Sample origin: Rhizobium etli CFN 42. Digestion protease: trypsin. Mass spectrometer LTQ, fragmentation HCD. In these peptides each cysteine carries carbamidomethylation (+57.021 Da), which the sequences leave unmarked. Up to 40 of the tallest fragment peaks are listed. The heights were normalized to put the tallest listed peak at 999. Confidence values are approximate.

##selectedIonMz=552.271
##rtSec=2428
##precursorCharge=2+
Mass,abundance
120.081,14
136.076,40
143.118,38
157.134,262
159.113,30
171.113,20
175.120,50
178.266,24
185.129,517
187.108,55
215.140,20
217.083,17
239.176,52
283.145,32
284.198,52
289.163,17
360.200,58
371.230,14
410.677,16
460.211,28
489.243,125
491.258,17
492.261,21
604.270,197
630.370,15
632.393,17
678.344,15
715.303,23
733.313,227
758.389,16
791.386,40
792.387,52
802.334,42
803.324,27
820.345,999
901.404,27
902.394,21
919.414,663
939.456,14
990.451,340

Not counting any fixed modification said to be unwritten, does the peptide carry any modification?
None to report.

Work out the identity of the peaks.
175.120 y1 +R, 289.163 y2 +N, 360.200 y3 +A, 489.243 y4 +E, 604.270 y5 +D, 733.313 y6 +E, 820.345 y7 +S, 410.677 y7^2, 919.414 y8 +V, 460.211 y8^2, 990.451 y9 +A, 185.129 b2 +IA, 284.198 b3 +V, 371.230 b4 +S, 715.303 y6-H2O, 802.334 y7-H2O, 803.324 y7-NH3, 901.404 y8-H2O, 902.394 y8-NH3, 157.134 a2, 143.118 int. AV-CO, 159.113 int. VS-CO, 171.113 int. AV, 187.108 int. VS, 217.083 int. SE

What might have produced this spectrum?
  IAVSEDEANR, 99%

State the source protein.
Aspartyl/glutamyl-tRNA(Asn/Gln) amidotransferase subunit C (gatC, Q2K940), residues 17 to 26.

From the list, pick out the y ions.
y1, y2, y3, y4, y5, y6, y7, y8 and y9.

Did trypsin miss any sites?
No site was missed.